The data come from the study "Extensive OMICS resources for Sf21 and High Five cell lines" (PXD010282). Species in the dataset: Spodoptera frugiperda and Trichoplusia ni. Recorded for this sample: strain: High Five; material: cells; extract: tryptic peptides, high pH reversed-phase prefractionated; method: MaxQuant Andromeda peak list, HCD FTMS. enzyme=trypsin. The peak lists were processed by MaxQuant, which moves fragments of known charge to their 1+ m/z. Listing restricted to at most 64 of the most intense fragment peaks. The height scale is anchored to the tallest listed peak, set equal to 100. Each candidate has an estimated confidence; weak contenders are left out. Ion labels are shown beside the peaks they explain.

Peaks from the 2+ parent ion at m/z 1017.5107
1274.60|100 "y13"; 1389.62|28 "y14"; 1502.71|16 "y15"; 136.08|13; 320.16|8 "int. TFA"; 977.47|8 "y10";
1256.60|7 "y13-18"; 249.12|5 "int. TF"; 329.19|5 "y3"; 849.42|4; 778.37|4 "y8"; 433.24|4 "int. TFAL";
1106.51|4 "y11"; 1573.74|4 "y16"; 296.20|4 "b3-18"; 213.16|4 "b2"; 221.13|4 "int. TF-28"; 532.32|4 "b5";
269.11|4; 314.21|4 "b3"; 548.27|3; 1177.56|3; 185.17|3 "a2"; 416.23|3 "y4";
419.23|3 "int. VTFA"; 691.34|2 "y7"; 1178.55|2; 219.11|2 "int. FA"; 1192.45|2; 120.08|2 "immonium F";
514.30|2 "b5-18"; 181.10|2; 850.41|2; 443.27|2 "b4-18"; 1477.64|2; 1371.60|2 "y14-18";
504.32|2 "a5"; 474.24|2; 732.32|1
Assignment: LVTFALDPAEQASSSTSPGR (prob. 99%)
Molecular formula: C87H140N24O32 | Theoretical neutral mass: 2033.0065 Da | Cleavages seen: 12 of 19 | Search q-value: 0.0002 | Protein match: Inositol polyphosphate 5-phosphatase K-like isoform X1 (LOC113498844, A0A7E5W2C2) | Stretches of unproven order: L1-V2, P8-A9, Q11-A12, S14-T16, P18-R20